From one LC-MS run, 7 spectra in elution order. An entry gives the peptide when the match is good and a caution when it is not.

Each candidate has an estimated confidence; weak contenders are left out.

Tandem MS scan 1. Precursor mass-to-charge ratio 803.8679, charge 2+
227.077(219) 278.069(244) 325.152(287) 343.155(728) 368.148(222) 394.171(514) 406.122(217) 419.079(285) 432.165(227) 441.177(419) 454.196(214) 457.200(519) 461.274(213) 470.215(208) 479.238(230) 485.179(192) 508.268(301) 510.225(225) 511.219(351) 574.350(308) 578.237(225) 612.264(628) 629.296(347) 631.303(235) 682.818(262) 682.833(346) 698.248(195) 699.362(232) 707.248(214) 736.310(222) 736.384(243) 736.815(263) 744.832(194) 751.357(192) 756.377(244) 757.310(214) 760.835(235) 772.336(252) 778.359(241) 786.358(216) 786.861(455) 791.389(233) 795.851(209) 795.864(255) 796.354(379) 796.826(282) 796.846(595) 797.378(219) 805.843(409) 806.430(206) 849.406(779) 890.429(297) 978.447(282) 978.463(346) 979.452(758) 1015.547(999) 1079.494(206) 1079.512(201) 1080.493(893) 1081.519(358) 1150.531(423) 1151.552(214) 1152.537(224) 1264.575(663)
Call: ENVNATEN[Deamidated]C[Carbamidomethyl]ISAVGK (prob. 0.98)
Marked peaks:
- y5, 461.274
- y6, 574.350
- y8, 849.406
- y9, 978.463
- y10, 1079.512
- y11, 1150.531
- y12, 1264.575
- b3, 343.155
- b4, 457.200
- b6, 629.296
- b3-H2O, 325.152
- b5-H2O, 510.225
- b5-NH3, 511.219
- b6-NH3, 612.264

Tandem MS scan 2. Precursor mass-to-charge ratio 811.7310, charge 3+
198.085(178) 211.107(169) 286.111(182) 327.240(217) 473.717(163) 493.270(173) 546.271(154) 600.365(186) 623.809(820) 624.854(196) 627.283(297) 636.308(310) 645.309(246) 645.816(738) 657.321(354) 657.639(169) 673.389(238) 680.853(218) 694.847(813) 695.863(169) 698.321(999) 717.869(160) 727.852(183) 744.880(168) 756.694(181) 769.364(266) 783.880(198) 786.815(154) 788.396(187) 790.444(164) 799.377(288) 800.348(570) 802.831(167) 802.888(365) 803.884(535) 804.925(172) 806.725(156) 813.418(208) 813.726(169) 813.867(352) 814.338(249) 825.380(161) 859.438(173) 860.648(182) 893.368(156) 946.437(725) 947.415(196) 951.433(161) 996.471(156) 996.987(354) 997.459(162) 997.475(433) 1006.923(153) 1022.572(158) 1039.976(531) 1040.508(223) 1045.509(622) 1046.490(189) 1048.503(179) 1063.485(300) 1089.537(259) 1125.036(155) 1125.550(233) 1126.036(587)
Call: ALGISPFHEHAEVVFTAND[Dehydrated]SGPR (prob. 0.20); alternatively ALGISPFHEHAEVVFTANDS[Dehydrated]GPR (prob. 0.15)
The site of the modification is ambiguous.
Marked peaks (first sequence):
- y6, 627.283
- y7, 698.321
- y8, 799.377
- y9, 946.437
- y9(2+), 473.717
- y10, 1045.509
- y18(2+), 996.471
- y19(2+), 1039.976
- y21(2+), 1125.036
- b10, 1089.537
- b12(2+), 645.309
- b13(2+), 694.847
- b12-H2O(2+), 636.308
- b16-H2O(2+), 859.438

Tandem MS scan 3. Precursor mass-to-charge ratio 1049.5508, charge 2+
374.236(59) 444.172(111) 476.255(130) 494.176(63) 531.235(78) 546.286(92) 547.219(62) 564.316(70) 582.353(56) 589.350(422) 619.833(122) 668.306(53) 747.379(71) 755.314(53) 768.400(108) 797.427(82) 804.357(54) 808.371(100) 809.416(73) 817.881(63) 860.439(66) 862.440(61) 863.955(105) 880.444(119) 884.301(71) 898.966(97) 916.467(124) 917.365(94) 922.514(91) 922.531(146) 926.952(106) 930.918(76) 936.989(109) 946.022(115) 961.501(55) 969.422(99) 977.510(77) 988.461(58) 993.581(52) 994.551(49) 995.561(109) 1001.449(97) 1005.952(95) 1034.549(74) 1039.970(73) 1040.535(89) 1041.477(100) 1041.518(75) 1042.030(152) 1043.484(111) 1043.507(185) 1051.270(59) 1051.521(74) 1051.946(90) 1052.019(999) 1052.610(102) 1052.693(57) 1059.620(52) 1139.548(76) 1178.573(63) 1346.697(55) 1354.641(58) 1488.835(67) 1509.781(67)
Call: [Delta:H(2)C(2)]-AGIAHLYGIAGSTNVTGDQVK (prob. 0.70)
Marked peaks:
- y3, 374.236
- y5, 546.286
- y8, 860.439
- y9, 961.501
- y14, 1346.697
- y15, 1509.781
- y17(2+), 880.444
- b5, 476.255
- b6, 589.350
- b8, 809.416
- b9, 922.514
- b13(2+), 619.833
- b19(2+), 926.952
- b16-NH3(2+), 768.400
- p-H2O(2+), 1040.535

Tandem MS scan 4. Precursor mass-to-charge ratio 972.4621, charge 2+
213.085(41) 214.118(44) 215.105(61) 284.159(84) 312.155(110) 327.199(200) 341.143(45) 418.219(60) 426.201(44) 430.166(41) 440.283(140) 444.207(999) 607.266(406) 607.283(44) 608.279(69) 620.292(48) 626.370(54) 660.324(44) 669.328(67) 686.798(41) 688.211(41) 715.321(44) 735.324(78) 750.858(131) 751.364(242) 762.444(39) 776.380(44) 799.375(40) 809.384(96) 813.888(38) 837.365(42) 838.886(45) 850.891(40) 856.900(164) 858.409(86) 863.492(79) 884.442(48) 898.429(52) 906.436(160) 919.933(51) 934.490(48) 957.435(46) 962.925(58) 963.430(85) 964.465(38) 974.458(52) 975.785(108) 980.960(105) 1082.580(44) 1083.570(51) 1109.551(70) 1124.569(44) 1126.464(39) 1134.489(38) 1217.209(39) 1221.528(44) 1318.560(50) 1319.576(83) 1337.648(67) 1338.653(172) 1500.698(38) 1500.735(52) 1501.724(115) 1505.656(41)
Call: NVIIWGNHSSTQYPDVN (prob. 0.99)
Marked peaks:
- y4, 444.207
- y5, 607.266
- y6, 735.324
- y12, 1318.560
- y14(2+), 809.384
- b2, 214.118
- b3, 327.199
- b4, 440.283
- b5, 626.370
- b8, 934.490
- b12, 1337.648
- b12(2+), 669.328
- b13, 1500.735
- b13(2+), 750.858
- b14(2+), 799.375
- b15(2+), 856.900
- b16(2+), 906.436
- y2-NH3, 215.105
- y4-H2O, 426.201
- b12-H2O(2+), 660.324
- internal-PD, 213.085
- internal-PDV, 312.155

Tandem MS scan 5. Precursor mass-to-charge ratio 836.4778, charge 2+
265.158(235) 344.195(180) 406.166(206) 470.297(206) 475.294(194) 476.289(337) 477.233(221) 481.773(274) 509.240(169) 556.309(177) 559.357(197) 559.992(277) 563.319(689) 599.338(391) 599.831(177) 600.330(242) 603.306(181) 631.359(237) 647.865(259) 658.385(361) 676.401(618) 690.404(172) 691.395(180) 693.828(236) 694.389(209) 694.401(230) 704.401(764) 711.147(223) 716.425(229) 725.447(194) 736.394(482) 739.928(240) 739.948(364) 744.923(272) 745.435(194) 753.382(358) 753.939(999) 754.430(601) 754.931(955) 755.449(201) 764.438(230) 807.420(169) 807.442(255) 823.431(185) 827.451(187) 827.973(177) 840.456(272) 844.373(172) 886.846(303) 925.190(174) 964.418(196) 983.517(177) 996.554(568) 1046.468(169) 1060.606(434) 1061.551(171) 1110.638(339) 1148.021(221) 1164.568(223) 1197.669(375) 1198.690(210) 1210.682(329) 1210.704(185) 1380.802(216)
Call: KYVATLGVEVHPLVF (prob. 0.99)
Marked peaks:
- y2, 265.158
- y4, 475.294
- y7, 840.456
- y9, 996.554
- y11, 1210.682
- y13, 1380.802
- b5, 563.319
- b6, 676.401
- b10, 1060.606
- b11, 1197.669
- b11(2+), 599.338
- b12(2+), 647.865
- b13(2+), 704.401
- b14(2+), 753.939
- b6-H2O, 658.385
- b14-H2O(2+), 744.923
- b14-NH3(2+), 745.435
- p-NH3(2+), 827.973

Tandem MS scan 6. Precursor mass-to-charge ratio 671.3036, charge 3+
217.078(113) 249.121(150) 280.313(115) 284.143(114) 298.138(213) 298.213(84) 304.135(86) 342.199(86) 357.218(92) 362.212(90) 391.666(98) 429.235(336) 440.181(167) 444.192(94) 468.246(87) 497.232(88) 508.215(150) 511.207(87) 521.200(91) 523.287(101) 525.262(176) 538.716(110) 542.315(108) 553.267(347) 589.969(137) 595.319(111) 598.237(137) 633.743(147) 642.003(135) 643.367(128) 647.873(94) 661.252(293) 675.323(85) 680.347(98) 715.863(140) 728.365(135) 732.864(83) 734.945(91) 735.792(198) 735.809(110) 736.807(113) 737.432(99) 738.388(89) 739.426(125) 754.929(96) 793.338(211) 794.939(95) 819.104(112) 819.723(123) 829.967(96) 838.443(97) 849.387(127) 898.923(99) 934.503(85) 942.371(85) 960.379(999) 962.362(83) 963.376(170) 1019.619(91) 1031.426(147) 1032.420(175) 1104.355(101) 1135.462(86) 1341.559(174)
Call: DTVLLEFYAPW[Oxidation]C[Carbamidomethyl]GHC[Carbamidomethyl]K (prob. 0.30); alternatively DTVLLEFYAP[Oxidation]WC[Carbamidomethyl]GHC[Carbamidomethyl]K (prob. 0.10)
The site of the modification is ambiguous.
Marked peaks (first sequence):
- y5, 661.252
- y7, 960.379
- y8, 1031.426
- y10, 1341.559
- y11(2+), 735.792
- b2, 217.078
- b4, 429.235
- b5, 542.315
- b3-H2O, 298.138
- internal-EFY, 440.181
- internal-LEFY, 553.267

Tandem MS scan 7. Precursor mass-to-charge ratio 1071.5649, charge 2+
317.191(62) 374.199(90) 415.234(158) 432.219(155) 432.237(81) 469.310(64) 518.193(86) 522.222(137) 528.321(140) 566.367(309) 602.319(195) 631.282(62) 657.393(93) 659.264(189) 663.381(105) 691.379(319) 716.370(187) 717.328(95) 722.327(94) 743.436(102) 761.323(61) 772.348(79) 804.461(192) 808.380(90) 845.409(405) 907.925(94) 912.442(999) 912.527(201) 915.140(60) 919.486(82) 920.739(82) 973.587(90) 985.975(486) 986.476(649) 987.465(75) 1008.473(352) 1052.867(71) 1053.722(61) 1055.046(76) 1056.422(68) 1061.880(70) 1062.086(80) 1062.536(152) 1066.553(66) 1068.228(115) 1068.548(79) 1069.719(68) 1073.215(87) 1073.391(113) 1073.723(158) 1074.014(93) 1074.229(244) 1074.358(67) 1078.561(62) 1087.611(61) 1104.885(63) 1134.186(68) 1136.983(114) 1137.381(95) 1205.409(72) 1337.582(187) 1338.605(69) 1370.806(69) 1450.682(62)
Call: C[Trioxidation]PAPELLGGPSVFLFPPKPK (prob. 0.35)
Marked peaks:
- y4, 469.310
- y5, 566.367
- y8, 973.587
- y12(2+), 657.393
- y13, 1370.806
- b6, 659.264
- b7, 772.348

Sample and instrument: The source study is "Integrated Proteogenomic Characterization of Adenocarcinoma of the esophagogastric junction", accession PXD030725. The sample was sourced from Homo sapiens. Recorded for this sample: material: esophagogastric junction tissue. Protein cleavage by trypsin. The instrument was autoflex.